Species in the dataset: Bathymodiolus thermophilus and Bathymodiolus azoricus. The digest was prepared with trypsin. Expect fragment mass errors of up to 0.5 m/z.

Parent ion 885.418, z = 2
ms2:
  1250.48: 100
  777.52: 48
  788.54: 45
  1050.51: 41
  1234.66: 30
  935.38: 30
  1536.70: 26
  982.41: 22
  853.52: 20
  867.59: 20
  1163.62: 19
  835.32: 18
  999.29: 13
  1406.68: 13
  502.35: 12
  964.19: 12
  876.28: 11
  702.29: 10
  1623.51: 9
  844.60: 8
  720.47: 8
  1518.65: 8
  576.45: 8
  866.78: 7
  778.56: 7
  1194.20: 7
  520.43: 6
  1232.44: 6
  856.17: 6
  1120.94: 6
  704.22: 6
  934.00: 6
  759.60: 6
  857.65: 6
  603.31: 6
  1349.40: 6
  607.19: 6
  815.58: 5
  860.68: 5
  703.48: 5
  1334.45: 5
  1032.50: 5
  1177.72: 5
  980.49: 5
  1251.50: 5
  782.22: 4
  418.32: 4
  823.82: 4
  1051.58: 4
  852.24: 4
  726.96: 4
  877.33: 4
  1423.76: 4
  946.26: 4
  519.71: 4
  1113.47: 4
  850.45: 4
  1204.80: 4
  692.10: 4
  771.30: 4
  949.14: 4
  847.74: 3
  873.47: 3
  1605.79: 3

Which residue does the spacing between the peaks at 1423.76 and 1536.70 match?
The gap amounts to 112.94; the matching residue is leucine or isoleucine (L/I) at residue mass 113.08.

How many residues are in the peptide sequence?
Residues: 17.

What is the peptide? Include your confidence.
1. SEFGVSLDM(+15.99)PDGTALSK, 99%

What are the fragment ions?
418.32 is y4, 576.45 is y6, 788.54 is y8, 935.38 is y9, 1050.51 is y10, 1163.62 is y11, 1250.48 is y12, 1406.68 is y14, 777.52 is y15^2, 520.43 is b5, 607.19 is b6, 720.47 is b7, 835.32 is b8, 982.41 is b9, 1423.76 is b14, 1536.70 is b15, 1623.51 is b16, 771.30 is y8-NH3, 1032.50 is y10-H2O, 702.29 is b7-H2O, 1334.45 is b13-H2O, 1518.65 is b15-H2O, 1605.79 is b16-H2O, 502.35 is b5-H2O or y5-NH3, 876.28 is precursor-H2O^2, 703.48 is b7-H2O iso1

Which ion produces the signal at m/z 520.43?
The signal at m/z 520.43 corresponds to b5, namely the first 5 residues (SEFGV), charge 1+.